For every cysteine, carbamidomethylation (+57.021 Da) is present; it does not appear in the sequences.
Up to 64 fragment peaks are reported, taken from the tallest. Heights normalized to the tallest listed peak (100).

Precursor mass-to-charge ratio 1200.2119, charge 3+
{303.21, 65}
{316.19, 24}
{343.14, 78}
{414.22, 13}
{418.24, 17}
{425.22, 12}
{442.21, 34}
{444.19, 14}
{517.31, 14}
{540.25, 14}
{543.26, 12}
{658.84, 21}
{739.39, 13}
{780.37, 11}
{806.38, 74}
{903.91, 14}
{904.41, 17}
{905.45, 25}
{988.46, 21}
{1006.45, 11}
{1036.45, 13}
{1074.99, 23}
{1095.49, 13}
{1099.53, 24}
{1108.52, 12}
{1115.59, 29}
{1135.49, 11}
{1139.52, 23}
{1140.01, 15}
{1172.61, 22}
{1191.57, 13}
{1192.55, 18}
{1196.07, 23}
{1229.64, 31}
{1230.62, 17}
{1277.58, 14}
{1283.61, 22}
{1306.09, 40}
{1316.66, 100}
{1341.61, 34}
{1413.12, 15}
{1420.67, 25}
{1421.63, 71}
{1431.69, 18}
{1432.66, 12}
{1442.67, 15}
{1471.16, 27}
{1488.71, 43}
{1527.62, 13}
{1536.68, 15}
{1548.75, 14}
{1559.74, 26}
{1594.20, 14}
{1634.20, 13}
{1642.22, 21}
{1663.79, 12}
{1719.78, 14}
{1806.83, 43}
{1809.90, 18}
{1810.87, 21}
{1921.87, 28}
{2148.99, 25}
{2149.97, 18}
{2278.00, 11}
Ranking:
  TLTPNMVCAGYLEGGIDSCAGDSGGPLVCEVDRK (very high, 99%)
Modifications: only the fixed ones
Formula: C148H240N42O54S4
Calculated monoisotopic mass: 3597.6208 Da
Matched intensity: 76%
Bond coverage: 25 of 33
Source protein: Peptidase S1 domain-containing protein (DPMN_026703, A0A9D4RDS5)
Protein positions: 157-190
Protein's organism: Dreissena polymorpha
Neutral mass: 3597.614 Da
Order not shown by the fragments: T1-T3, P4-N5, G14-I16, P26-L27, C29-E30, R33-K34
Peaks accounted for: 303.21 -> y2, 316.19 -> b3, 343.14 -> int(PNM), 418.24 -> y3, 442.21 -> int(PNMV), 444.19 -> int(TPNM), 517.31 -> y4, 658.84 -> y12^2, 739.39 -> b7-H2O, 780.37 -> y15^2, 806.38 -> y6, 903.91 -> y17^2, 904.41 -> y17^2+i, 905.45 -> y7, 988.46 -> b9, 1074.99 -> y21^2, 1115.59 -> y9, 1139.52 -> y22^2, 1172.61 -> y10, 1196.07 -> y23^2, 1229.64 -> y11, 1277.58 -> y24^2, 1306.09 -> y25^2, 1316.66 -> y12, 1341.61 -> y26^2, 1413.12 -> y27-NH3^2, 1421.63 -> y27^2, 1431.69 -> y13, 1432.66 -> b13-H2O, 1471.16 -> y28^2, 1488.71 -> y14, 1536.68 -> y29^2, 1559.74 -> y15, 1642.22 -> y31^2, 1719.78 -> y16, 1806.83 -> y17, 1921.87 -> y18, 2148.99 -> y21, 2149.97 -> b21-H2O, 2278.00 -> y22

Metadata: Source organism: Dreissena polymorpha. The protease used was trypsin. Run on Q Exactive.